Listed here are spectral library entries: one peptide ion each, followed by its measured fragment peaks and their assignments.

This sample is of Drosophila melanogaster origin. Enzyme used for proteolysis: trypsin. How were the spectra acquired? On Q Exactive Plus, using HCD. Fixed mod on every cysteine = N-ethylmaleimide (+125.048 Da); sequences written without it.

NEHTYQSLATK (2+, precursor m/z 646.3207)
[90.095, 24]; [97.241, 4]; [101.072, 8] = immonium Q; [102.056, 7] = immonium E; [110.072, 38] = immonium H
[129.103, 30] = y1-H2O; [130.086, 12] = y1-NH3; [136.076, 16] = immonium Y; [137.104, 12]; [137.117, 35]
[147.113, 26] = y1; [155.127, 20]; [173.129, 9]; [175.119, 10]; [185.128, 11]
[186.087, 4]; [199.071, 4]; [199.181, 34]; [201.123, 4]; [216.098, 11] = a2
[223.108, 7]; [226.082, 7] = b2-H2O; [227.113, 4]; [227.176, 16]; [230.149, 5] = y2-H2O
[239.115, 9]; [244.092, 7] = b2; [248.149, 4]; [248.161, 25] = y2; [249.098, 5]
[249.160, 11]; [251.102, 6]; [266.159, 5]; [267.108, 7]; [272.158, 5] = int SLA
[284.170, 7]; [303.213, 4]; [319.198, 16] = y3; [356.217, 4]; [363.141, 15] = b3-H2O
[365.145, 7]; [381.152, 22] = b3; [397.255, 8]; [418.289, 14]; [421.223, 5]
[436.183, 11]; [469.229, 22]; [482.201, 11] = b4; [493.277, 7]; [515.770, 35] = y9-H2O++
[519.312, 6] = y5; [524.741, 14]; [524.773, 62] = y9++; [533.749, 23]; [556.257, 4]
[580.289, 6] = y10-H2O++; [582.297, 5]; [582.381, 19]; [583.284, 100]; [583.328, 5]
[589.292, 5] = y10++; [590.294, 13]; [594.288, 16]; [598.793, 8]; [602.324, 8]
[605.313, 5]; [619.794, 5]; [620.284, 6]; [624.270, 4]; [628.303, 9]
[628.802, 19]; [629.797, 6]; [637.316, 47] = parent-H2O++; [637.810, 66] = parent-NH3++; [686.342, 6]
[704.332, 6]; [719.658, 4]; [727.423, 40]; [744.362, 4]; [773.315, 5] = b6
[800.388, 14]; [810.437, 18] = y7; [855.475, 6]; [860.353, 4] = b7; [870.940, 4]
[896.411, 10]; [911.484, 35] = y8; [937.447, 15]; [955.417, 6] = b8-H2O; [973.429, 6] = b8
[989.436, 6]; [1026.460, 4] = b9-H2O; [1027.455, 6] = b9-NH3; [1044.479, 8] = b9; [1045.469, 6]
[1048.534, 7] = y9; [1049.551, 7]; [1066.491, 21]; [1138.534, 8]; [1139.522, 5]
ID confidence: very strong, 99%

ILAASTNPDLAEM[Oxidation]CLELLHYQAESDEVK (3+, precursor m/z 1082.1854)
[227.176, 48] = b2; [228.135, 6]; [229.119, 6] = int DL; [246.182, 8] = y2; [256.166, 12] = int LAA
[286.087, 7]; [298.213, 46] = b3; [304.096, 6]; [316.151, 26]; [325.187, 7]
[341.255, 6] = a4; [367.235, 6]; [369.250, 15] = b4; [375.224, 7] = y3; [426.235, 6]
[438.272, 9] = b5-H2O; [500.218, 7]; [518.228, 9]; [521.308, 6]; [539.320, 6] = b6-H2O
[577.283, 9] = y5; [635.352, 6]; [653.362, 6] = b7-H2O; [654.351, 8] = b7-NH3; [671.375, 12] = b7
[782.477, 6]; [823.394, 6]; [827.400, 6]; [858.729, 6]; [859.064, 14]
[867.407, 16]; [867.906, 34]; [905.422, 6] = y8; [911.417, 7]; [961.047, 6]
[977.538, 12]; [978.528, 6] = b10-H2O; [1017.498, 6]; [1025.472, 6]; [1034.440, 7]
[1035.437, 7]; [1062.538, 7]; [1066.532, 6]; [1068.481, 17] = y9; [1069.472, 8]
[1073.050, 8]; [1073.577, 6]; [1074.572, 10]; [1075.054, 8]; [1075.860, 6]
[1077.526, 7]; [1079.546, 6]; [1083.865, 9]; [1084.094, 30]; [1089.490, 11] = y17++
[1121.528, 6]; [1125.008, 18] = y18++; [1130.829, 10]; [1131.086, 14]; [1131.333, 17]
[1147.531, 7]; [1176.548, 6]; [1181.551, 16] = y19++; [1183.570, 6]; [1187.670, 6]
[1205.540, 22] = y10; [1208.563, 6]; [1239.065, 6] = y20++; [1239.561, 10] = y20++ iso1; [1242.270, 13]
[1247.945, 6]; [1255.595, 28] = y21-CH4SO++; [1276.567, 9]; [1287.593, 100] = y21++; [1312.614, 10] = y22-CH4SO++
[1318.621, 11] = y11; [1344.615, 29] = y22++; [1363.643, 7]; [1370.645, 7]; [1376.637, 6]
[1382.725, 11]; [1394.665, 7]; [1395.140, 17] = y23++; [1407.650, 8]; [1421.642, 7]
[1431.719, 8] = y12; [1438.652, 31] = y24++; [1474.174, 13] = y25++; [1478.193, 7]; [1504.840, 7]
[1509.694, 18] = y26++; [1560.753, 7] = y13; [1567.737, 11]; [1623.863, 6]; [1644.782, 11]
[1645.781, 34]; [1733.805, 25]; [1734.809, 39]; [1746.830, 6]; [1781.929, 6]
ID confidence: very strong, 99%

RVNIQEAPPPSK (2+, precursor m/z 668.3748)
[97.241, 3]; [101.071, 5] = immonium Q; [102.055, 7] = immonium E; [110.072, 6]; [126.055, 2]
[127.087, 5]; [129.103, 12] = y1-H2O; [130.086, 5] = y1-NH3; [136.076, 4]; [137.117, 7]
[147.113, 12] = y1; [149.045, 3]; [155.082, 4]; [155.127, 6]; [157.098, 5]
[167.056, 9]; [167.091, 4]; [175.119, 5]; [185.128, 10]; [199.072, 4]
[200.140, 3] = int NI-CO; [213.123, 3]; [217.083, 4]; [225.043, 8]; [228.135, 2] = int NI
[239.095, 11]; [243.134, 3]; [266.159, 3]; [273.135, 6]; [284.170, 3]
[285.011, 3]; [299.061, 5]; [300.156, 3]; [301.130, 12]; [313.188, 3] = y3-H2O
[315.204, 2]; [328.115, 3]; [331.198, 9] = y3; [339.203, 4]; [341.017, 5]
[355.070, 19]; [359.029, 67]; [361.026, 7]; [370.706, 7] = b6++; [373.081, 2]
[379.199, 4] = int PPPS; [397.211, 4]; [406.225, 23] = b7++; [410.240, 5] = y4-H2O; [418.996, 3]
[428.251, 32] = y4; [429.089, 22]; [431.087, 3]; [434.714, 5]; [442.158, 3]
[454.752, 11] = b8++; [483.305, 4] = b4; [503.278, 3] = b9++; [507.292, 7] = y5-H2O; [525.304, 67] = y5
[570.811, 4]; [573.270, 2]; [578.268, 7]; [589.308, 5]; [596.341, 14] = y6
[611.360, 3] = b5; [617.821, 8]; [647.360, 4]; [647.410, 4]; [649.300, 5]
[650.304, 6]; [651.327, 6]; [658.350, 4]; [658.813, 4]; [659.317, 6]
[659.370, 14] = parent-H2O++; [659.868, 20] = parent-H2O++ iso1; [660.330, 27]; [660.829, 27]; [706.331, 6]
[740.405, 26] = b6; [777.364, 5]; [783.447, 10] = a7; [794.423, 4] = b7-NH3; [795.440, 3]
[811.443, 100] = b7; [845.966, 4]; [875.476, 4]; [881.479, 3]; [881.983, 4]
[892.391, 6]; [908.496, 20] = b8; [924.998, 4]; [993.443, 5]; [1034.492, 8]
[1048.570, 4]; [1122.487, 2]; [1153.555, 3]; [1189.634, 5] = b11; [1207.643, 3]
ID confidence: very strong, 99%

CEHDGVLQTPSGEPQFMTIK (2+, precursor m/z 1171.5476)
[164.291, 2]; [175.200, 2]; [187.144, 2]; [226.119, 7] = int PQ; [260.197, 9] = y2
[293.006, 2]; [361.245, 19] = y3; [362.152, 3]; [373.187, 4] = int PQF; [467.171, 3] = a3
[492.285, 15] = y4; [495.166, 17] = b3; [504.228, 3] = int PQFM; [587.264, 9]; [605.274, 5] = int PQFMT
[610.193, 28] = b4; [639.355, 11] = y5; [667.214, 26] = b5; [700.346, 4]; [718.354, 2]
[720.277, 2]; [721.221, 2]; [738.287, 24] = a6; [743.339, 3]; [748.270, 4] = b6-H2O
[766.283, 81] = b6; [766.354, 2]; [843.870, 2]; [844.374, 2]; [851.371, 3] = a7
[864.465, 55] = y7; [874.377, 4]; [879.367, 55] = b7; [896.391, 5]; [925.905, 9] = b16++
[956.470, 4]; [957.413, 3]; [965.489, 2]; [975.420, 4]; [979.430, 4] = a8
[983.987, 3] = y18-H2O++; [989.419, 2] = b8-H2O; [992.439, 2]; [992.994, 3] = y18++; [993.503, 6] = y8
[1007.319, 3]; [1007.425, 65] = b8; [1024.944, 2]; [1032.938, 2] = b18-H2O++; [1041.950, 3] = b18++
[1050.531, 9] = y9; [1058.464, 2]; [1064.460, 8]; [1070.498, 2]; [1072.451, 2]
[1080.479, 4] = a9; [1088.504, 2]; [1089.496, 4]; [1090.461, 38] = b9-H2O; [1108.472, 54] = b9
[1123.589, 8]; [1137.561, 4] = y10; [1138.566, 4] = y10 iso1; [1140.520, 3]; [1149.017, 5]
[1149.525, 11]; [1153.530, 4]; [1162.538, 35] = parent-H2O++; [1214.596, 2]; [1216.594, 5] = y11-H2O
[1234.614, 100] = y11; [1291.635, 2]; [1292.546, 5]; [1317.640, 3] = y12-H2O; [1335.663, 57] = y12
[1349.584, 4] = b12; [1428.697, 2]; [1445.710, 4] = y13-H2O; [1446.694, 15] = y13-NH3; [1450.624, 3] = a13
[1460.616, 5] = b13-H2O; [1461.605, 5] = b13-NH3; [1463.725, 20] = y13; [1478.622, 52] = b13; [1558.793, 3] = y14-H2O
[1576.805, 43] = y14; [1675.876, 2] = y15; [1676.867, 4] = y15 iso1; [1703.727, 9] = b15; [1732.900, 13] = y16
[1847.917, 7] = y17; [1850.780, 6]; [1852.783, 3]; [1981.839, 5] = b17; [1982.844, 8] = b17 iso1
[2064.874, 3] = b18-H2O; [2065.889, 4] = b18-H2O iso1; [2082.891, 3] = b18; [2179.986, 2]; [2195.976, 2] = b19
ID confidence: very strong, 99%

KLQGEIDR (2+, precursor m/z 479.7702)
[70.066, 10]; [72.082, 37]; [74.061, 6]; [79.706, 2]; [84.045, 7] = immonium E-H2O
[84.081, 64] = immonium K-NH3; [86.097, 32] = immonium L/I; [90.095, 5]; [92.270, 2]; [101.072, 3] = immonium Q
[101.108, 11] = a1; [102.056, 6] = immonium E; [104.053, 12]; [110.072, 15]; [112.087, 2] = immonium R-NH3
[120.081, 2]; [129.103, 100]; [130.087, 2]; [136.076, 4]; [137.117, 8]
[138.066, 2]; [147.113, 4]; [155.127, 4]; [157.134, 4]; [158.093, 2] = y1-NH3
[169.134, 3]; [175.119, 30] = y1; [185.128, 5]; [187.144, 3]; [191.085, 4]
[195.113, 3]; [197.165, 10]; [212.140, 4]; [214.191, 2] = a2; [215.139, 3]
[217.137, 5]; [219.080, 2]; [223.156, 25]; [224.176, 5] = b2-H2O; [225.160, 6] = b2-NH3
[227.103, 2]; [242.150, 2]; [242.186, 11] = b2; [249.098, 3]; [251.150, 16]
[256.175, 2]; [282.108, 2]; [283.655, 8]; [290.146, 2] = y2; [304.162, 2]
[323.182, 2]; [325.223, 2]; [340.207, 3]; [346.185, 3]; [350.175, 5] = y6-H2O++
[352.235, 4] = b3-H2O; [353.218, 2] = b3-NH3; [355.161, 2]; [359.180, 2] = y6++; [361.162, 2]
[367.200, 3]; [370.245, 5] = b3; [376.190, 2]; [385.689, 2]; [403.207, 2]
[403.231, 5] = y3; [413.251, 5]; [415.257, 3]; [417.246, 4]; [447.743, 2]
[470.766, 4] = parent-H2O++; [471.257, 25] = parent-NH3++; [471.731, 11]; [482.226, 2]; [532.274, 2] = y4
[554.305, 6]; [556.311, 2] = b5; [566.303, 16]; [579.322, 2]; [589.295, 26] = y5
[603.260, 2]; [647.312, 2]; [660.872, 2]; [670.277, 3]; [699.341, 5] = y6-H2O
[700.327, 9] = y6-NH3; [707.336, 19]; [713.373, 2]; [716.316, 3]; [717.353, 44] = y6
[742.421, 4]; [751.373, 3]; [769.382, 2]; [776.351, 2]; [784.419, 6] = b7
[805.410, 2]; [829.450, 4]; [830.437, 35] = y7; [840.423, 2]; [847.359, 2]
ID confidence: very strong, 99%

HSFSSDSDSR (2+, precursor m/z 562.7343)
[84.045, 6]; [84.082, 10]; [86.097, 4]; [90.095, 10]; [97.240, 17]
[97.959, 3]; [101.071, 3]; [102.056, 9]; [110.072, 100] = immonium H; [112.088, 5] = immonium R-NH3
[120.095, 3]; [129.103, 13]; [136.022, 4]; [137.117, 13]; [138.066, 4]
[143.280, 2]; [145.097, 3]; [147.113, 7]; [155.128, 7]; [156.077, 4]
[159.077, 3]; [167.056, 4]; [173.719, 2]; [175.120, 8] = y1; [180.077, 3]
[185.128, 12]; [197.104, 5] = a2; [200.982, 2]; [207.088, 2] = b2-H2O; [207.113, 4]
[225.098, 47] = b2; [228.135, 3]; [242.149, 4]; [248.161, 3]; [262.151, 63] = y2
[282.116, 3]; [296.146, 3]; [316.207, 3]; [317.401, 2]; [324.146, 4]
[330.146, 2]; [331.749, 3]; [336.146, 2]; [372.168, 5] = b3; [372.189, 3]
[448.704, 7]; [451.926, 3]; [464.211, 6] = y4; [472.235, 3]; [500.217, 3]
[501.019, 4]; [516.042, 12]; [517.746, 6]; [518.257, 3]; [529.657, 2]
[530.250, 4]; [532.258, 7]; [541.258, 3]; [552.732, 3]; [553.262, 10]
[553.728, 54] = parent-H2O++; [554.298, 4]; [556.476, 3]; [597.267, 3]; [617.288, 3]
[618.292, 4]; [624.297, 3]; [666.270, 4] = y6; [667.680, 3]; [747.621, 4]
[753.303, 12] = y7; [836.234, 3]; [845.306, 9] = b8-H2O; [863.318, 16] = b8; [900.370, 35] = y8
[951.347, 3]; [987.401, 29] = y9; [997.390, 5]; [1046.198, 3]
ID confidence: very strong, 99%